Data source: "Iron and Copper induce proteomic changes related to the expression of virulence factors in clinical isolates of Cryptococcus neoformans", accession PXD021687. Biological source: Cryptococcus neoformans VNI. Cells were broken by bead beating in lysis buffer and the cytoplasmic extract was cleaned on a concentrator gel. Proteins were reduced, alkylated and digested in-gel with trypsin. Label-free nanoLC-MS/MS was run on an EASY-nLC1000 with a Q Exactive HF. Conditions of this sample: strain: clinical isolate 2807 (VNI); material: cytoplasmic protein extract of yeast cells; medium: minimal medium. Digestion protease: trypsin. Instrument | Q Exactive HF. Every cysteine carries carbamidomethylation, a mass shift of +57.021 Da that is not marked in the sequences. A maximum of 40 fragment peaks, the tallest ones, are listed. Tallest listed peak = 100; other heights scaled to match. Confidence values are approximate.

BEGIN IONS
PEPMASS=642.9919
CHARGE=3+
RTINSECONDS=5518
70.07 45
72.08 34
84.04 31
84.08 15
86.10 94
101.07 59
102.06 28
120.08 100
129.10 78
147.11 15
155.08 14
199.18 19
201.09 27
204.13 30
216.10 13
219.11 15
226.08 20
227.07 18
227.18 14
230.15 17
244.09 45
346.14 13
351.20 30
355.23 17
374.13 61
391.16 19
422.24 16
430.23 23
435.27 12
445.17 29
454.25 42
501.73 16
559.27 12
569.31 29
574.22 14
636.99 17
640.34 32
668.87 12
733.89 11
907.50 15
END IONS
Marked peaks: 147.11 [y1+ +K], 204.13 [y2+ +G], 351.20 [y3+ +F], 422.24 [y4+ +A], 569.31 [y5+ +F], 640.34 [y6+ +A], 907.50 [y9+ +PGL], 454.25 [y9++], 668.87 [y13++], 244.09 [b2+ +QD], 391.16 [b3+ +F], 129.10 [y1-H2O+], 226.08 [b2-H2O+], 227.07 [b2-NH3+], 374.13 [b3-NH3+], 445.17 [b4-NH3+], 574.22 [b5-NH3+], 501.73 [b9-H2O++], 101.07 [a1+], 216.10 [a2+], 636.99 [parent-H2O+++], 155.08 [int. PG], 201.09 [int. AE], 219.11 [int. FA], 230.15 [int. TK], 430.23 [int. EATK], 70.07 [Imm-P], 84.04 [Imm-E-H2O], 84.08 [Imm-K-NH3], 86.10 [Imm-L/I], 102.06 [Imm-E], 120.08 [Imm-F]
Suggested sequence: QDFAEATKEPGLAFAFGK
ID confidence: high
Close rivals: none in contention
Chemical formula: C89H131N21O27 | Monoisotopic mass: 1925.9523 Da | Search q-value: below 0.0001 | Protein: Saccharopepsin (CNAG_00581, J9VH59) | Position in protein: 212-229